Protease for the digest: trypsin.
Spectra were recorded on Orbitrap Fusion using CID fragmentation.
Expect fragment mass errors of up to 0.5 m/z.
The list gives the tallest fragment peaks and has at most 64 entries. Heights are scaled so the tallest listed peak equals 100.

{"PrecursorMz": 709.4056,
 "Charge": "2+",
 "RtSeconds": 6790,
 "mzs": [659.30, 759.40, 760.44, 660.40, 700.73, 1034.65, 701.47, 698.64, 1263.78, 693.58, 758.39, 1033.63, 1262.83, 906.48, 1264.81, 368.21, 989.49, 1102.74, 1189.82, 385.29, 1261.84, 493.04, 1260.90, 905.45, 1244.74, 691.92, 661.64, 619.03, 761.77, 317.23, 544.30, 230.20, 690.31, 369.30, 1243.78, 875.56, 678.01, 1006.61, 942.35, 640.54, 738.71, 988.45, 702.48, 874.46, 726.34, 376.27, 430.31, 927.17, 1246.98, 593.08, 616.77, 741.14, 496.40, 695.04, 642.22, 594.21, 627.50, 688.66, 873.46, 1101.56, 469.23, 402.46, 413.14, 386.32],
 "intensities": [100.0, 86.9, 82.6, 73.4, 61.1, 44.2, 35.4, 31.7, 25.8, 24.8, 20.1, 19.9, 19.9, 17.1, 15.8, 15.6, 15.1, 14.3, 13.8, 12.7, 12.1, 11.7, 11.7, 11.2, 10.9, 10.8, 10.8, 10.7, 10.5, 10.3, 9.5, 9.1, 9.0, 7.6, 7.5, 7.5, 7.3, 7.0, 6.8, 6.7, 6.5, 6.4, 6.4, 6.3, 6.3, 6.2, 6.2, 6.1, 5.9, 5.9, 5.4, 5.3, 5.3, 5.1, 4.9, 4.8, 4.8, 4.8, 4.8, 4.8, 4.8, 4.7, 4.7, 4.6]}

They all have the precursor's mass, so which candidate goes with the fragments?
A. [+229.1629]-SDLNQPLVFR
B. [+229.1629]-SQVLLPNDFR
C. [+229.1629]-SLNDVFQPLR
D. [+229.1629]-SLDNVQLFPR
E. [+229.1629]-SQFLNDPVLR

C, sequence [+229.1629]-SLNDVFQPLR. A count of matched b and y ions gives 6 for A, 6 for B, 14 for C, 10 for D and 3 for E.

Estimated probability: 99%
Peaks accounted for: [(317.23, "b1"), (368.21, "y3-NH3"), (385.29, "y3"), (386.32, "y3 13C"), (430.31, "b2"), (544.30, "b3"), (642.22, "b4-NH3"), (659.30, "b4"), (660.40, "y5"), (700.73, "parent-H2O(2+)"), (758.39, "b5"), (759.40, "y6"), (874.46, "y7"), (905.45, "b6"), (988.45, "y8"), (1033.63, "b7"), (1101.56, "y9"), (1243.78, "b9")]